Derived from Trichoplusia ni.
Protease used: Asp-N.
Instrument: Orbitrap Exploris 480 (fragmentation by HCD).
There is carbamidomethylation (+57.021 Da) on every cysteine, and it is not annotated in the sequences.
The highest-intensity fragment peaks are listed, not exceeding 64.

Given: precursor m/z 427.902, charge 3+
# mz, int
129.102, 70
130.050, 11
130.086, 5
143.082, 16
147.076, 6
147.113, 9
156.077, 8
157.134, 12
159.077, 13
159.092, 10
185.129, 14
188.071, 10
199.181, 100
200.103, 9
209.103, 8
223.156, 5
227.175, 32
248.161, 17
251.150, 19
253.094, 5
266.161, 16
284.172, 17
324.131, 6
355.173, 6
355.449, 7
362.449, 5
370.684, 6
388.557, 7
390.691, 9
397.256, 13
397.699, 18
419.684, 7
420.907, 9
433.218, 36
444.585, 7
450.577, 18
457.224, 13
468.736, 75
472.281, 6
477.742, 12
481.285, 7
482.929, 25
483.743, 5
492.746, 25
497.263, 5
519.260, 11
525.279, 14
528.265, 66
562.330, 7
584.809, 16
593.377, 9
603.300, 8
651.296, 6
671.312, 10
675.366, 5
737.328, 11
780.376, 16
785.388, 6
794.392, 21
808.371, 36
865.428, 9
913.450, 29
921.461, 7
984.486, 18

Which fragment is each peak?
y2 248.161
y6 785.388
y8 913.450
y8++ 457.224
y9 984.486
y9++ 492.746
y10++ 528.265
y11++ 584.809
b2 227.175
y9-H2O++ 483.743
y10-H2O++ 519.260
a2 199.181
internal-AAG 200.103

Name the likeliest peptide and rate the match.
LLAAGADREHKT, probability 99%